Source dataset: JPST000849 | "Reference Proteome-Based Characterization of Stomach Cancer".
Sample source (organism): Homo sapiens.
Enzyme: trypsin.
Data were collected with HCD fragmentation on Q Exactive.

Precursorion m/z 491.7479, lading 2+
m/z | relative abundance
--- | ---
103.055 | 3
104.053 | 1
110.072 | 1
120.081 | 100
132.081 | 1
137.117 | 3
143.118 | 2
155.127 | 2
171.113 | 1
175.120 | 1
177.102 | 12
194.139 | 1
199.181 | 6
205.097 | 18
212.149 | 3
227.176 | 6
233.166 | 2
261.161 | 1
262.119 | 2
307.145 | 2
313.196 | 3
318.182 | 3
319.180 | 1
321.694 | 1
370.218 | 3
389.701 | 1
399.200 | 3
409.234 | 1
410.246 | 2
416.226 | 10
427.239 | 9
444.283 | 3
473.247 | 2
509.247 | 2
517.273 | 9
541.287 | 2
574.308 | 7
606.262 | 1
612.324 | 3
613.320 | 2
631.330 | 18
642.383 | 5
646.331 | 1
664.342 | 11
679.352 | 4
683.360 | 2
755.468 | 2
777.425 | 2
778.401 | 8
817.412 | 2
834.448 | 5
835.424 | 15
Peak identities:
155.127,y1 +K[Label:13C(6)15N(2)]
212.149,y2 +G
313.196,y3 +T
370.218,y4 +G
427.239,y5 +G
574.308,y6 +F
631.330,y7 +G
778.401,y8 +F
389.701,y8++
835.424,y9 +G
205.097,b2 +FG
137.117,y1-H2O
194.139,y2-H2O
409.234,y5-H2O
613.320,y7-H2O
817.412,y9-H2O
177.102,a2
262.119,int(GFG)
120.081,immonium F
Proposed sequence: FGFGFGGTGK[Label:13C(6)15N(2)]
Confidence: 0.99
Could also be: none
PTMs: a heavy SILAC label on K10 | Formula: C41[13C]6H63N9[15N]2O12 | Calculated monoisotopic mass: 981.4800 Da | Precursor error: +1.3 ppm | Share of listed intensity explained: 67% | Bonds covered: 9 of 9 | Species: Homo sapiens